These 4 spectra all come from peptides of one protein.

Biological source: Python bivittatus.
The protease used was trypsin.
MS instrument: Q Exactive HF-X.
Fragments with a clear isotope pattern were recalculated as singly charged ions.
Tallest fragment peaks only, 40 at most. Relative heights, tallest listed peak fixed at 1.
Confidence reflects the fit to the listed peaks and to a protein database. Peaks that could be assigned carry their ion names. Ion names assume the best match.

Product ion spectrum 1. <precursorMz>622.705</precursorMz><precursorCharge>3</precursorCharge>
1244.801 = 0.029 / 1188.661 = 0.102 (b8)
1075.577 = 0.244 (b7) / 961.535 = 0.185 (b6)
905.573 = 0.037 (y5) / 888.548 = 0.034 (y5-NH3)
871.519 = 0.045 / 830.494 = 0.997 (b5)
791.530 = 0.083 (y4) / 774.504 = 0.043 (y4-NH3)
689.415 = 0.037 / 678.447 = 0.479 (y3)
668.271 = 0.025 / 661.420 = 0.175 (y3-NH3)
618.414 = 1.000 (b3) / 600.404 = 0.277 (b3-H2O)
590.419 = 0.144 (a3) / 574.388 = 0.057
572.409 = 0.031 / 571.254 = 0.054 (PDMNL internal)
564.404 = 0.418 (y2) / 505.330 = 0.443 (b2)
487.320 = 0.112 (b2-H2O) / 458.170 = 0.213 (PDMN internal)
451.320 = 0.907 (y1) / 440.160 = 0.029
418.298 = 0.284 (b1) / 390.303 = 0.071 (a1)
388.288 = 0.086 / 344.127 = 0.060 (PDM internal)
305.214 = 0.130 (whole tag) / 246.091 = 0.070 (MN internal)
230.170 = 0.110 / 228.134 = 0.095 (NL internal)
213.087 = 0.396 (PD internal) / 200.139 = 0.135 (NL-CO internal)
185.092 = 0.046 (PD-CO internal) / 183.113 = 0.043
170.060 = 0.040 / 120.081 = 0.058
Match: [+304.2071]-ISLPDMNLNLK[+304.2071] [99%]

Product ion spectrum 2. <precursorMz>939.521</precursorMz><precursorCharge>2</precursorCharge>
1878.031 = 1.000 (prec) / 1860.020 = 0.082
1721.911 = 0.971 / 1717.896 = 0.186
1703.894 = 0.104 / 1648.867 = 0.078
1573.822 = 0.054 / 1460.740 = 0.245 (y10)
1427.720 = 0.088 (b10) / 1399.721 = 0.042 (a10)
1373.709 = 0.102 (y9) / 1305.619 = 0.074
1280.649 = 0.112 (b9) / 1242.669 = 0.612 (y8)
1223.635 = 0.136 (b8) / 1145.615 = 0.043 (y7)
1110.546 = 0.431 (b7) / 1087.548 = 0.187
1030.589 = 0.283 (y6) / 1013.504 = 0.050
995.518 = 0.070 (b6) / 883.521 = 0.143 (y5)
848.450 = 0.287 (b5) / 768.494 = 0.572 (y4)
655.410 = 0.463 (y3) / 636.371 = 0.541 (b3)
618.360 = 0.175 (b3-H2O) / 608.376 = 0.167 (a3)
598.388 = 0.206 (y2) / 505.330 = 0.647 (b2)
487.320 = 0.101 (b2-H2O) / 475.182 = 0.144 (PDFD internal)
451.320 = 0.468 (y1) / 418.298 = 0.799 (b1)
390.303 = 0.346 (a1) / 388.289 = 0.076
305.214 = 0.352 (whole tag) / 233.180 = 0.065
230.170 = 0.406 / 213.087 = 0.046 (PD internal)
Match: [+304.2071]-ISMPDFDLGFK[+304.2071] [99%]

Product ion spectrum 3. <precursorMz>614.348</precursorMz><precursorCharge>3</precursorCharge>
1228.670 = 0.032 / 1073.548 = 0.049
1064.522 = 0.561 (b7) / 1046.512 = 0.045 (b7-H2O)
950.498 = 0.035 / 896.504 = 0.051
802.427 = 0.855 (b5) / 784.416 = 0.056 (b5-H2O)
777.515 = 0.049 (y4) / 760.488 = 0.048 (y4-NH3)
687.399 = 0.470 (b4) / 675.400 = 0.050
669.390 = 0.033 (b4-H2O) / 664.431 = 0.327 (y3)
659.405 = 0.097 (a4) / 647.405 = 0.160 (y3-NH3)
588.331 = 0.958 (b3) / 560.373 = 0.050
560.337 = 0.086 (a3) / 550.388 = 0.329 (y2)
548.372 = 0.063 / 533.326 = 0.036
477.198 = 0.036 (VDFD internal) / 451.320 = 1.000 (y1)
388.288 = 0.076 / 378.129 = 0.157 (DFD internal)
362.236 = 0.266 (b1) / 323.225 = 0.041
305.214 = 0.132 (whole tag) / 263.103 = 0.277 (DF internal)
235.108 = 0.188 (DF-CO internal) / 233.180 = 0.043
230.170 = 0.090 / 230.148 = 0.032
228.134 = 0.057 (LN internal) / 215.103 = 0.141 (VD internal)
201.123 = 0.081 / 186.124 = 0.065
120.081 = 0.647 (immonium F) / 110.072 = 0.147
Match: [+304.2071]-GPEVDFDLNVK[+304.2071] [99%]

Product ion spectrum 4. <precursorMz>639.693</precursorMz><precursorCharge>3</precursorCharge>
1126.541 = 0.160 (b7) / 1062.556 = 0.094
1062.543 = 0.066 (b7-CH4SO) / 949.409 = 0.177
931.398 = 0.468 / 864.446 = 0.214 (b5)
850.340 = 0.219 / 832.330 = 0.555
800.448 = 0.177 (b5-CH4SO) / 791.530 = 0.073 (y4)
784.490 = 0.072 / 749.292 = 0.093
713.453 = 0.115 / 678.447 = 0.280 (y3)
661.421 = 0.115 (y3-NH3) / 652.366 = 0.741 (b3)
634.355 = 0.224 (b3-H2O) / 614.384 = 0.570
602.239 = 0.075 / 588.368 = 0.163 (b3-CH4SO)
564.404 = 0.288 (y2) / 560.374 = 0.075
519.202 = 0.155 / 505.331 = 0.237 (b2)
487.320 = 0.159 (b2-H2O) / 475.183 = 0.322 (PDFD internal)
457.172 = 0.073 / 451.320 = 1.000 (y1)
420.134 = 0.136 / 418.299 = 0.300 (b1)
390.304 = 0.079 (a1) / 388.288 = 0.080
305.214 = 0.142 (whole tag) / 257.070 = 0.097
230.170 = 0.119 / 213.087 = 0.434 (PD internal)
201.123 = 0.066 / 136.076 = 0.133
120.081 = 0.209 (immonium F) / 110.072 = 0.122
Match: [+304.2071]-ISM[+15.9949]PDFDLNLK[+304.2071] [99%]

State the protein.
LOW QUALITY PROTEIN: neuroblast differentiation-associated protein AHNAK-like (LOC103063636, A0A9F5N5L0).